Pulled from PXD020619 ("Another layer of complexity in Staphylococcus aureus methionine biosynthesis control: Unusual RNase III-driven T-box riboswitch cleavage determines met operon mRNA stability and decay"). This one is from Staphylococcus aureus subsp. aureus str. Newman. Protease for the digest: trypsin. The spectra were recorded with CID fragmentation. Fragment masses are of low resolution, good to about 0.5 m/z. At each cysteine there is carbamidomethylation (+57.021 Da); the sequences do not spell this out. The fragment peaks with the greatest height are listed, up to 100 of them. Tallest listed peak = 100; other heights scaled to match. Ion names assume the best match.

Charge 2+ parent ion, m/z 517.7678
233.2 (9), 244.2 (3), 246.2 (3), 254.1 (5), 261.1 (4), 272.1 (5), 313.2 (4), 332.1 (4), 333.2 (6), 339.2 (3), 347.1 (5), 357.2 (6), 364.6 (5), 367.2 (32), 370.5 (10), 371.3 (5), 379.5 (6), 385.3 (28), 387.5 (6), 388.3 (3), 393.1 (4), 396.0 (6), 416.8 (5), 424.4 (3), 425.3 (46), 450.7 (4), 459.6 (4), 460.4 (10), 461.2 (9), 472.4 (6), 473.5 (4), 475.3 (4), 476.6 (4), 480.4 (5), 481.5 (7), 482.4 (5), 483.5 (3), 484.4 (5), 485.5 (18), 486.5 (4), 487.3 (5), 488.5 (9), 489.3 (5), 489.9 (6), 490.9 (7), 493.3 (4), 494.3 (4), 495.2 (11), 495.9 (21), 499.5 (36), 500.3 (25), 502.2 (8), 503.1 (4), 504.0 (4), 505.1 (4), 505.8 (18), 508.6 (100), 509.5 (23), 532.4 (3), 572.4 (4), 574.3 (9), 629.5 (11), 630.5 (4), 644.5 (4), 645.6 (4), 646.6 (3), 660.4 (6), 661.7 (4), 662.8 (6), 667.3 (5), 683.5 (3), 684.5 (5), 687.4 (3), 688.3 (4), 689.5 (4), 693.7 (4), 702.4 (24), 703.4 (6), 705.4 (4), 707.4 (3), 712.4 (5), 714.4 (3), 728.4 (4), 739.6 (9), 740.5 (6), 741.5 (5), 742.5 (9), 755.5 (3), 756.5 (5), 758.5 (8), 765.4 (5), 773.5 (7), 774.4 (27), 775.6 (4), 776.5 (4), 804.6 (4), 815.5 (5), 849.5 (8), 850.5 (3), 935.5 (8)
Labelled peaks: {"574.3": "y5", "461.2": "y4 or b5", "702.4": "y7 or b7", "508.6": "precursor-H2O++"}
Shortlist: {"MSNAGIKGEK": "75%", "something unlisted": "25%"}
Neutral mass: 1033.521 Da